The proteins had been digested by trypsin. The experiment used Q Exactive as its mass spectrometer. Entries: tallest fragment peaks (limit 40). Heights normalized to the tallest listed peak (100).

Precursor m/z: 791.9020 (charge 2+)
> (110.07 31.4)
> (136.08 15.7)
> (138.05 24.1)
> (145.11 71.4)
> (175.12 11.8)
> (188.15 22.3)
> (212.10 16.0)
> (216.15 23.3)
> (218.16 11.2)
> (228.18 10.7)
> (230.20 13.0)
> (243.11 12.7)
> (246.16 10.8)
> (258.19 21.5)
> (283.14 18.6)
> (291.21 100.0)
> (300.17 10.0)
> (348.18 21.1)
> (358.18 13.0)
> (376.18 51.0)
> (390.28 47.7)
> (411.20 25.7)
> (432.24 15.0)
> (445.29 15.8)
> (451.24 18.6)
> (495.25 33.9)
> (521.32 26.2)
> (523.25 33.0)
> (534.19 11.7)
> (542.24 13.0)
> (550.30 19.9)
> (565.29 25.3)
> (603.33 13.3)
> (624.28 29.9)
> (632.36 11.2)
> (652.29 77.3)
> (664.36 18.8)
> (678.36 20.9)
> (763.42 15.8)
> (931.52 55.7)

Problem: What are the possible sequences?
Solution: [+144.1021]-AC[+57.0215]FEPANQMVK[+144.1021]
Match confidence: confident

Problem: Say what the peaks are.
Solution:
  145.11 tag ion
  188.15 a1+
  216.15 b1+
  243.11 int NQ
  283.14 int PAN
  291.21 y1+
  348.18 a2+
  376.18 b2+
  390.28 y2+
  411.20 int PANQ
  495.25 a3+
  521.32 y3+
  523.25 b3+
  542.24 int PANQM
  632.36 y4-NH3+
  652.29 b4+
  763.42 y5+
  931.52 y7+

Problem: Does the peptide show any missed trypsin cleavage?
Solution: Zero.

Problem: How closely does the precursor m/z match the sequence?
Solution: Expected m/z 791.9016; deviation +0.5 ppm.

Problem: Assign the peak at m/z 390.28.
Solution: mz=390.28; ion=y2+; description=the last 2 residues (VK), charge 1+